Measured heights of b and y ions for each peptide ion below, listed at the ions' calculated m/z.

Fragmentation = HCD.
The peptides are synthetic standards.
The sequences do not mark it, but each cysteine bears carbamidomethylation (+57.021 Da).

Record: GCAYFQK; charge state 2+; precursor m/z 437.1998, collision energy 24
147.113 100 y1+
218.059 440 b2+
275.171 110 y2+
289.096 140 b3+
408.689 150 y6++
422.240 210 y3+
452.160 20 b4+
585.303 340 y4+
599.228 10 b5+
656.340 1000 y5+

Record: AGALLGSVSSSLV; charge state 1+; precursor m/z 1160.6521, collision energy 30
129.066 20 b2+
200.103 280 b3+
231.170 50 y2+
313.187 1000 b4+
318.202 30 y3+
405.234 40 y4+
426.271 650 b5+
483.293 340 b6+
492.266 70 y5+
570.325 480 b7+
591.335 50 y6+
669.393 310 b8+
678.367 30 y7+
735.388 40 y8+
756.425 220 b9+
843.457 50 b10+
848.472 80 y9+
930.489 70 b11+
961.556 20 y10+
1043.573 30 b12+

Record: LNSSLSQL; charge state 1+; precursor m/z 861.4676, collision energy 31
228.134 1000 b2+
260.160 609 y2+
315.166 565 b3+
347.193 739 y3+
402.198 761 b4+
460.277 217 y4+
515.282 478 b5+
602.314 239 b6+
634.341 261 y6+
730.373 283 b7+
748.384 152 y7+

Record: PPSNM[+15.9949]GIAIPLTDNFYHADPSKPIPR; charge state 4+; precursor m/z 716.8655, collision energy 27
175.119 50 y1+
241.658 10 y4++
272.172 30 y2+
396.188 20 b4+
397.748 190 y7++
482.309 150 y4+
559.309 30 y10++
586.625 40 y15+++
600.245 50 b6+
640.841 80 y11++
656.671 770 y17+++
694.365 50 y18+++
713.329 190 b7+
771.397 100 y13++
784.366 730 b8+
794.488 240 y7+
828.910 100 y14++
879.434 410 y15++
897.450 600 b9+
909.515 50 y8+
935.976 160 y16++
978.470 10 b18++
980.552 30 y9+
984.502 1000 y17++
1035.983 70 b19++
1041.044 20 y18++
1117.611 40 y10+
1280.675 20 y11+

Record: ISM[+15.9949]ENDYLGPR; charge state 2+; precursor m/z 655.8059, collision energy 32
175.119 90 y1+
201.123 120 b2+
272.172 140 y2+
329.193 760 y3+
348.159 40 b3+
442.277 280 y4+
477.201 40 b4+
555.748 170 y9++
591.244 10 b5+
599.264 150 y10++
605.341 430 y5+
706.271 20 b6+
720.367 340 y6+
834.410 640 y7+
869.335 30 b7+
963.453 1000 y8+
1110.488 200 y9+
1197.521 300 y10+

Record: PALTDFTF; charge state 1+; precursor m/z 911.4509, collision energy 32
169.097 260 b2+
267.134 50 y2+
282.181 390 b3+
383.229 370 b4+
498.256 1000 b5+
630.277 70 y5+
645.324 710 b6+
743.361 100 y6+
746.372 480 b7+

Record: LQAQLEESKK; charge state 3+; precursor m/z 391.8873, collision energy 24
147.113 72 y1+
181.624 21 y3++
242.150 330 b2+
246.145 21 y4++
275.208 31 y2+
310.666 21 y5++
313.187 103 b3+
362.240 124 y3+
367.208 52 y6++
431.237 72 y7++
441.246 186 b4+
466.756 1000 y8++
491.282 309 y4+
530.785 320 y9++
554.330 72 b5+
620.325 268 y5+
733.409 320 y6+
861.468 31 y7+

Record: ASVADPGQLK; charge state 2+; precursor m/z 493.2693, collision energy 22
147.113 40 y1+
159.076 200 b2+
258.145 210 b3+
260.197 50 y2+
329.182 200 b4+
414.235 530 y8++
444.209 210 b5+
445.277 20 y4+
457.751 130 y9++
542.330 830 y5+
657.357 540 y6+
726.342 30 b8+
728.394 1000 y7+
827.462 280 y8+
839.426 20 b9+
914.494 30 y9+

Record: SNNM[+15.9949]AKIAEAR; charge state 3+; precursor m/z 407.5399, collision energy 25
175.119 132 y1+
202.082 294 b2+
223.622 59 y4++
246.156 206 y2+
280.164 59 y5++
316.125 44 b3+
331.650 44 b6++
344.211 88 y6++
375.199 353 y3+
379.730 132 y7++
446.236 882 y4+
453.247 294 y8++
463.161 44 b4+
510.269 1000 y9++
534.198 44 b5+
559.320 412 y5+
567.290 471 y10++
662.293 44 b6+
687.415 59 y6+
758.452 88 y7+

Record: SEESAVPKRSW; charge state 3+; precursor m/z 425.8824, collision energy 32
205.097 30 y1+
217.082 150 b2+
337.193 260 y5++
346.124 20 b3+
386.727 50 y6++
422.245 20 y7++
448.230 30 y3+
465.761 80 y8++
530.283 130 y9++
576.325 60 y4+
594.804 30 y10++
673.378 1000 y5+
772.446 70 y6+
843.484 50 y7+
930.516 40 y8+

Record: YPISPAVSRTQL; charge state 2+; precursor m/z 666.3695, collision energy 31
132.102 10 y1+
261.123 300 b2+
374.207 70 b3+
436.253 100 y8++
461.239 180 b4+
479.769 70 y9++
517.309 10 y4+
584.838 160 y11++
600.822 10 b11++
604.341 110 y5+
703.410 60 y6+
774.447 80 y7+
871.500 1000 y8+
958.532 880 y9+
1071.616 340 y10+
1168.668 50 y11+

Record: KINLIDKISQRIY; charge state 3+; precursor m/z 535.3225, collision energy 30
182.081 90 y1+
242.186 70 b2+
295.165 10 y2+
333.682 20 y5++
356.229 30 b3+
390.224 80 y6++
413.263 10 b7++
451.266 50 y3+
454.272 150 y7++
469.313 90 b4+
469.805 160 b8++
511.785 100 y8++
513.321 20 b9++
568.327 130 y9++
577.351 20 b10++
579.325 150 y4+
582.397 120 b5+
624.869 120 y10++
655.401 40 b11++
666.357 1000 y5+
681.891 750 y11++
697.424 220 b6+
711.943 20 b12++
738.433 520 y12++
779.441 280 y6+
825.519 180 b7+
907.536 40 y7+
1022.563 80 y8+
1135.647 30 y9+

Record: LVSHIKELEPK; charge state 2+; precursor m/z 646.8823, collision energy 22
213.160 90 b2+
244.166 1000 y2+
373.208 70 y3+
437.251 80 b4+
486.292 130 y4+
497.290 170 y8++
540.806 870 y9++
550.335 190 b5+
573.830 70 b10++
590.340 70 y10++
615.335 70 y5+
678.430 60 b6+
743.430 180 y6+
807.472 90 b7+
856.514 100 y7+
920.556 90 b8+
993.573 30 y8+
1049.599 780 b9+
1080.605 150 y9+

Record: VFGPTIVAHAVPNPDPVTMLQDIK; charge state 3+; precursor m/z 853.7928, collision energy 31
147.113 170 y1+
247.144 260 b2+
260.197 250 y2+
304.166 80 b3+
375.224 90 y3+
401.218 20 b4+
497.279 70 b10++
502.266 20 b5+
503.282 170 y4+
522.792 290 y9++
615.350 50 b6+
616.366 170 y5+
628.831 110 y11++
714.419 20 b7+
734.379 60 y13++
747.407 380 y6+
848.455 510 y7+
922.515 90 b9+
947.523 110 y8+
973.014 20 y18++
993.552 400 b10+
1029.048 20 b20++
1029.556 20 y19++
1044.576 1000 y9+
1092.620 430 b11+
1150.591 20 b22++
1157.117 110 y22++
1159.603 100 y10+
1230.651 20 y23++
1256.656 330 y11+
1303.716 110 b13+
1467.751 220 y13+
1515.795 50 b15+
1566.820 20 y14+
1637.857 20 y15+